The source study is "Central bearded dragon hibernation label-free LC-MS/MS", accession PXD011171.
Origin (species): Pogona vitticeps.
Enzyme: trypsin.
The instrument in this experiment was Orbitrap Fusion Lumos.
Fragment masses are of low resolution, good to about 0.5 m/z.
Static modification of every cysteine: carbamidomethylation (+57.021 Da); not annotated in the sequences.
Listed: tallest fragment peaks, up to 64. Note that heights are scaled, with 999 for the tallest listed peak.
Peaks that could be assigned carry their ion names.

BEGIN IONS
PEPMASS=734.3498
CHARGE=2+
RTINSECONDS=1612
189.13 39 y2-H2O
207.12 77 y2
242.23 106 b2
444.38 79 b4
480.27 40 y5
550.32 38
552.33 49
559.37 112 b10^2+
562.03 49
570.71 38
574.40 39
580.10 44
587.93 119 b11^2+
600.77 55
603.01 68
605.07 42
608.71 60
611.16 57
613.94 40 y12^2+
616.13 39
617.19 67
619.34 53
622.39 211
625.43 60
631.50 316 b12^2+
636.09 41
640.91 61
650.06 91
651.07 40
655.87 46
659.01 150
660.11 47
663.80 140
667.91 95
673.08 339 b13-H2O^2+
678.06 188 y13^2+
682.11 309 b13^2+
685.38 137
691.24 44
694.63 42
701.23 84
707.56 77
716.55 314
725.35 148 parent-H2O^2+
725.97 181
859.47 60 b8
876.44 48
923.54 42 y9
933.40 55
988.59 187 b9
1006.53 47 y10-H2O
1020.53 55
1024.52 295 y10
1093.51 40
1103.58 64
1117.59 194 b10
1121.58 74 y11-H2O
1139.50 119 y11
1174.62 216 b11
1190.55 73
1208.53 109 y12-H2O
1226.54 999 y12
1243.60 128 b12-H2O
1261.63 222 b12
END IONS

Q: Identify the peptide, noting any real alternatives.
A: LKSDTRSAEEGSTS
Confidence: 99%

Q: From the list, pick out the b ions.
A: b2, b4, b8, b9, b10, b11, b12 and b13.

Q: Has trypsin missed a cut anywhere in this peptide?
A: The peptide has 2, after K2 and R6.